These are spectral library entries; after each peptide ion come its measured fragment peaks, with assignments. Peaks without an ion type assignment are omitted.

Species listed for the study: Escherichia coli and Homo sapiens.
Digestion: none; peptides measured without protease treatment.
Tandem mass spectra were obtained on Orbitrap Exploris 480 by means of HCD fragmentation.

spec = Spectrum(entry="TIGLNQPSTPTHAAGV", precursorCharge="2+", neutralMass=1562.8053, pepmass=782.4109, ms2=[
    (1349.683, 17, "y14"),
    (1179.577, 21, "y12"),
    (1162.549, 4, "y12-NH3"),
    (1065.526, 3, "y11"),
    (1048.510, 16, "y11-NH3"),
    (1047.523, 5, "y11-H2O"),
    (937.475, 100, "y10"),
    (919.463, 8, "y10-H2O"),
    (840.420, 8, "y9"),
    (753.389, 8, "y8"),
    (735.380, 4, "y8-H2O"),
    (652.342, 33, "y7"),
    (627.347, 9, "b6"),
    (621.300, 6, "PSTPTH internal"),
    (610.325, 7, "b6-NH3"),
    (609.336, 6, "b6-H2O"),
    (499.289, 5, "b5"),
    (482.264, 5, "b5-NH3"),
    (481.279, 5, "b5-H2O"),
    (478.241, 6, "PTHAA internal"),
    (469.239, 3, "y10++"),
    (454.242, 10, "y5"),
    (413.215, 6, "GLNQ internal"),
    (407.204, 4, "PTHA internal"),
    (385.247, 5, "b4"),
    (357.250, 8, "a4"),
    (285.156, 8, "GLN internal"),
    (272.161, 33, "b3"),
    (243.109, 15, "NQ internal"),
    (215.139, 20, "b2"),
    (187.144, 52, "a2"),
    (171.113, 7, "IG internal"),
    (143.118, 8, "IG-CO internal"),
    (110.071, 14, "Imm-H")
])
Match probability: 99%

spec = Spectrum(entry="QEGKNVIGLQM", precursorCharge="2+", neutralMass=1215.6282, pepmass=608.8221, ms2=[
    (939.524, 21, "b9"),
    (922.505, 28, "b9-NH3"),
    (921.515, 27, "b9-H2O"),
    (826.448, 26, "b8"),
    (809.417, 51, "b8-NH3"),
    (808.436, 27, "b8-H2O"),
    (769.425, 19, "b7"),
    (752.400, 37, "b7-NH3"),
    (751.414, 30, "b7-H2O"),
    (656.339, 16, "b6"),
    (639.310, 35, "b6-NH3"),
    (638.326, 20, "b6-H2O"),
    (599.823, 16, "precursor-H2O++"),
    (299.172, 22, "GLQ internal"),
    (278.117, 46, "y2"),
    (261.090, 73, "y2-NH3"),
    (260.107, 100, "y2-H2O"),
    (230.114, 20, "a2"),
    (150.059, 39, "y1")
])
Match probability: 99%

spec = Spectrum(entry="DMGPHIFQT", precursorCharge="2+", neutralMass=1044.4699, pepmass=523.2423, ms2=[
    (926.415, 14, "b8"),
    (798.359, 39, "b7"),
    (782.382, 16, "y7-NH3"),
    (770.362, 18, "a7"),
    (651.291, 38, "b6"),
    (623.298, 26, "a6"),
    (538.210, 27, "b5"),
    (405.224, 33, "GPHI internal"),
    (292.140, 26, "GPH internal"),
    (247.075, 19, "b2"),
    (231.096, 15, "y2-NH3"),
    (230.115, 14, "y2-H2O"),
    (219.080, 100, "a2"),
    (120.081, 88, "Imm-F"),
    (120.066, 37, "y1"),
    (110.071, 31, "Imm-H")
])
Match probability: 99%

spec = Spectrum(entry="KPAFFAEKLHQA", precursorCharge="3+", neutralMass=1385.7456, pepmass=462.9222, ms2=[
    (1161.604, 16, "y10"),
    (1090.569, 41, "y9"),
    (943.502, 54, "y8"),
    (926.479, 19, "y8-NH3"),
    (796.432, 62, "y7"),
    (791.406, 18, "b7"),
    (779.411, 23, "y7-NH3"),
    (725.394, 39, "y6"),
    (708.373, 20, "y6-NH3"),
    (707.390, 24, "y6-H2O"),
    (662.369, 20, "b6"),
    (629.833, 72, "y11++"),
    (621.321, 27, "y11-NH3++"),
    (596.354, 35, "y5"),
    (591.329, 31, "b5"),
    (585.323, 39, "b10++"),
    (581.310, 18, "y10++"),
    (579.326, 29, "y5-NH3"),
    (576.819, 19, "b10-NH3++"),
    (545.789, 20, "y9++"),
    (468.259, 20, "y4"),
    (457.579, 16, "precursor-NH3+++ iso1"),
    (457.248, 15, "precursor-NH3+++"),
    (444.264, 33, "b4"),
    (355.173, 41, "y3"),
    (316.166, 70, "PAF internal"),
    (218.113, 26, "y2"),
    (201.087, 57, "y2-NH3"),
    (200.103, 65, "y2-H2O"),
    (120.081, 100, "Imm-F"),
    (110.071, 76, "Imm-H")
])
Match probability: 99%